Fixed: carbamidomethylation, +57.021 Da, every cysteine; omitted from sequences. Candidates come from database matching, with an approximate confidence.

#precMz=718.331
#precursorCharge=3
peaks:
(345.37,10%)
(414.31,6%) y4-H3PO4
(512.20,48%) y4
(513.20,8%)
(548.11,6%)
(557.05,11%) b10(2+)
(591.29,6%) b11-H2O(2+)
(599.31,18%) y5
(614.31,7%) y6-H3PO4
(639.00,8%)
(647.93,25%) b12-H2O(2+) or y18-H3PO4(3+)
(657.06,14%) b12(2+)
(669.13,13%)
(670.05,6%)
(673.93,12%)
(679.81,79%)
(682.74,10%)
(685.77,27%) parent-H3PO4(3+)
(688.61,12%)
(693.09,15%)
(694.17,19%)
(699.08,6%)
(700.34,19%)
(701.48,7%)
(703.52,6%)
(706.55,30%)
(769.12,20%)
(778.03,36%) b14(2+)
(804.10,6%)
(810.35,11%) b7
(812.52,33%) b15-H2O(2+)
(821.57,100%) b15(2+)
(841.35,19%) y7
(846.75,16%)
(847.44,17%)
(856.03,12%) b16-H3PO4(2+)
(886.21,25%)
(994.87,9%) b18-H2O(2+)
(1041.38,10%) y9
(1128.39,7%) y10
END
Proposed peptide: NHTSEIQSQSSLEISS[Phospho]PTK
Confidence in the match: low
Alternatives: NHTSEIQSQSSLELSS[Phospho]PTK - low; NHTSEIQSQSSLEISSPT[Phospho]K - very low
Precursor neutral mass: 2151.971 Da

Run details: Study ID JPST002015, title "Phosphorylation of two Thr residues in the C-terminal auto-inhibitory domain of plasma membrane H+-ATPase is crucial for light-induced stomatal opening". The sample was taken from Arabidopsis thaliana. The sample: material: guard cell protoplasts; extract: phosphopeptides (HAMMOC enrichment). For digestion, trypsin was used. MS used: LTQ Orbitrap. MS2 resolution: low (0.5 m/z tolerance).